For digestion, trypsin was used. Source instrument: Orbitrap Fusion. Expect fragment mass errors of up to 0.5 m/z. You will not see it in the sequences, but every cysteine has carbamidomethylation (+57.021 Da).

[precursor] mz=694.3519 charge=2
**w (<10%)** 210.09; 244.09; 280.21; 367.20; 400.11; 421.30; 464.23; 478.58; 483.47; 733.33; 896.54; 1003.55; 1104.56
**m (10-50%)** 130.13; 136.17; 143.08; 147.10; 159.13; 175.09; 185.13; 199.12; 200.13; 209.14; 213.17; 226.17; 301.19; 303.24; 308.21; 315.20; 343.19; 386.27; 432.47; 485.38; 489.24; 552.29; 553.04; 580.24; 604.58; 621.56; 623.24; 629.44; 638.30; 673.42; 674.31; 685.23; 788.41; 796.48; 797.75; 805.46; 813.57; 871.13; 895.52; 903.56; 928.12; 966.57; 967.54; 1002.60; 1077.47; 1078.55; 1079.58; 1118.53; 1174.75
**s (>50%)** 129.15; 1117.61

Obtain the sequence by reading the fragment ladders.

The neutral mass is 1386.689 Da for the 2+ precursor at m/z 694.3519.

y series, C-terminal residue first, counted from water plus a proton (19.018):
y1 175.09: +156.07 = R
y2 303.24: +128.15 = K/Q
y3 489.24: +186.00 = W
y5 673.42: +184.18 = possibly A + L/I, or P + S (order not shown)
y6 788.41: +114.99 = D
y7 903.56: +115.15 = D
y8 1002.60: +99.04 = V
y9 1117.61: +115.01 = D
Last y ion to MH+: 270.09 = possibly N + R (order not shown)

b ions read from the N-terminal end; the starting point is a proton (1.007):
b2 143.08: +142.07 = perhaps A + A
b4 386.27: +243.19 = possibly D + K/Q, or E + N, or G + W, or R + S (order not shown)
b5 485.38: +99.11 = V

Between the cleavages of b 143.08 and y 1117.61, by the precursor mass: 128.01 = K/Q

What the steps support is [142.07 Da](K/Q)DVDD[184.18 Da]W(K/Q)R; they leave the rest open.

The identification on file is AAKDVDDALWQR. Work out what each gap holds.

142.07 = AA (calculated 142.074)
184.18 = AL (calculated 184.121)
Calculated mass 1386.689 Da; observed 1386.689 Da.

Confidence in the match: very strong
Peaks accounted for: 1117.61 (y9), 903.56 (y7), 175.09 (y1), 673.42 (y5), 1002.60 (y8), 1118.53 (y9 M+1), 788.41 (y6), 489.24 (y3), 386.27 (b4), 674.31 (y5 M+1), 159.13 (immonium W), 143.08 (b2), 485.38 (b5), 303.24 (y2), 1003.55 (y8 M+1)